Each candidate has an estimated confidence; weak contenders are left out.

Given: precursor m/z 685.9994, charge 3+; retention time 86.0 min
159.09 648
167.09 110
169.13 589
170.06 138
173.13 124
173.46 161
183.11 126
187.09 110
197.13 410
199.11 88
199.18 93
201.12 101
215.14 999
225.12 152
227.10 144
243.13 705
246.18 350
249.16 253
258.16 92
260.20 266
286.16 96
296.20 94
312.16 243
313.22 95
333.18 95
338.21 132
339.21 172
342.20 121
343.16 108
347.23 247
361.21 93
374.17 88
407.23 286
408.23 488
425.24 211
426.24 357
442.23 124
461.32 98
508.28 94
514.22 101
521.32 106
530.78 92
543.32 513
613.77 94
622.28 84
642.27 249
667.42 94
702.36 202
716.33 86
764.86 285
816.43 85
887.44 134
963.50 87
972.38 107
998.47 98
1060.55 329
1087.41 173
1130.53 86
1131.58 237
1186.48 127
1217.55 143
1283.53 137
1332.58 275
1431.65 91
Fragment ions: y2+ = 246.18 | y3+ = 361.21 | y4+ = 508.28 | y5+ = 702.36 | y7+ = 887.44 | y9+ = 1130.53 | y10+ = 1217.55 | y11+ = 1332.58 | y12+ = 1431.65 | y12++ = 716.33 | y13++ = 764.86 | b2+ = 243.13 | b3+ = 342.20 | y8-NH3+ = 998.47 | b2-H2O+ = 225.12 | a2+ = 215.14 | int. PVD = 312.16 | int. PVDSD = 514.22 | immonium W = 159.09
Possible peptides:
* EIVWPVDSDQGQH[Carbamidomethyl]FDVK (fairly confident)
Modifications: carbamidomethylation on H13
Calculated mass: 2054.9698 Da
Mass error: +3.2 ppm
Explained intensity: 38%
Bond coverage: 12 of 16
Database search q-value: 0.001
From protein: Elongation factor G (fusA, Q8R602)
Protein positions: 183-199
Taxon: Fusobacterium nucleatum
Order not fixed by the main ion series: E1-I2, D9-Q10, G11-Q12, V16-K17

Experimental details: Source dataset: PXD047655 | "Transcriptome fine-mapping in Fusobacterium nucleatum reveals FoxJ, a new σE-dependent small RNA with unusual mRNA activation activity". The material is from Fusobacterium nucleatum subsp. nucleatum ATCC 23726. The sample: strain: ATCC 23726; material: cells; genome: NZ_CP028109.1. Cleaved with trypsin. How were the spectra acquired? On Orbitrap Fusion, using HCD.